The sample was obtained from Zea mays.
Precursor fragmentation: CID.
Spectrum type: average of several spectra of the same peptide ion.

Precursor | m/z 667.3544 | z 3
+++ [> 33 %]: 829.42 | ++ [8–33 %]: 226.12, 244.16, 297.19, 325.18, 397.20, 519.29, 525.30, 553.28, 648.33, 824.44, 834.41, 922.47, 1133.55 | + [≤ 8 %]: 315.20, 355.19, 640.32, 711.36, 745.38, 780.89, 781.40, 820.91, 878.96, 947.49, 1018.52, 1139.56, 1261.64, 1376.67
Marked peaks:
m/z 244.16: y2 +PK
m/z 519.29: y4 +FQ
m/z 648.33: y5 +E
m/z 834.41: y6 +W
m/z 947.49: y7 +L
m/z 1018.52: y8 +A
m/z 1133.55: y9 +D
m/z 1261.64: y10 +K
m/z 1376.67: y11 +D
m/z 745.38: y12 2+ +L
m/z 780.89: y13 2+ +A
m/z 829.42: y14 2+ +P
m/z 922.47: y16 2+ +SV
m/z 355.19: y3-NH3
m/z 820.91: y14-NH3 2+
m/z 226.12: b3-H2O
m/z 325.18: b4-H2O
m/z 397.20: internal-PALD
m/z 525.30: internal-PALDK
m/z 640.32: internal-PALDKD
m/z 781.40: y13 2+ isotope
Best match: GVSVPALDKDALWEFQPK
Est. probability: 99%
Modified residues: none
Molecular formula: C93H142N22O27
Share of listed intensity explained: 84%
Bond coverage: 13 of 17
Residues the ladder does not order: G1-V2, S3-V4, F15-Q16, P17-K18